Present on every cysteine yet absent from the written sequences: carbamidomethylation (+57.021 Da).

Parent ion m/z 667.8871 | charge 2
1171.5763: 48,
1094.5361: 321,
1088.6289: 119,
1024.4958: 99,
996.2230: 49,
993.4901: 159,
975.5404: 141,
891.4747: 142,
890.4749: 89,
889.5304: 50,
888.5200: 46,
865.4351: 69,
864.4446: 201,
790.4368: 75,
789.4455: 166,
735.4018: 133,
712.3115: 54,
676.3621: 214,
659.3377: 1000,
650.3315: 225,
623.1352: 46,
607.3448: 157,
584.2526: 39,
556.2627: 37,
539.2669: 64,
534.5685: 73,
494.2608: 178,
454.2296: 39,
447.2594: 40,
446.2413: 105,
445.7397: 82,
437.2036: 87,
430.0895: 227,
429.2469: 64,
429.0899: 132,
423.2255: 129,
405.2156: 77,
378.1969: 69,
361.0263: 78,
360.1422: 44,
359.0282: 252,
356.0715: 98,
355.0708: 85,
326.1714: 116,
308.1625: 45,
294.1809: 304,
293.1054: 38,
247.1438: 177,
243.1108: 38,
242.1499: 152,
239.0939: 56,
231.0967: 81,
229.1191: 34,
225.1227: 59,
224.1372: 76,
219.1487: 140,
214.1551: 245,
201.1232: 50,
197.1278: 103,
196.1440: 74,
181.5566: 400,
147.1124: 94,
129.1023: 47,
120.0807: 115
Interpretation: FVLSVLGLQSSGK 99%
Monoisotopic mass: 1333.7606 Da; Matched intensity: 31%; Species: Mus musculus; Order not shown by the fragments: F1-V2, G7-Q9, S10-G12
Matched peaks:
147.11: y1
378.20: y4
676.36: y7
789.45: y8
888.52: y9
975.54: y10
1088.63: y11
247.14: b2
447.26: b4
129.10: y1-H2O
659.34: y7-NH3
429.25: b4-H2O
219.15: a2
120.08: immonium F
889.53: y9 isotope

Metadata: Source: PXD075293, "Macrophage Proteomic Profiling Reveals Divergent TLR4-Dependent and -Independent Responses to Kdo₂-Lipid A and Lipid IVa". Species: Mus musculus. The sample: strain: immortalized bone-marrow-derived macrophages (iBMDM); material: cells; genotype: wild type; treatment: Pam3CSK4 priming then transfected Kdo2-lipid A (double stimulation); time: 6 h priming then 24 h transfection. Peptides were generated by digestion with trypsin. Acquisition: HCD on LTQ Orbitrap Elite.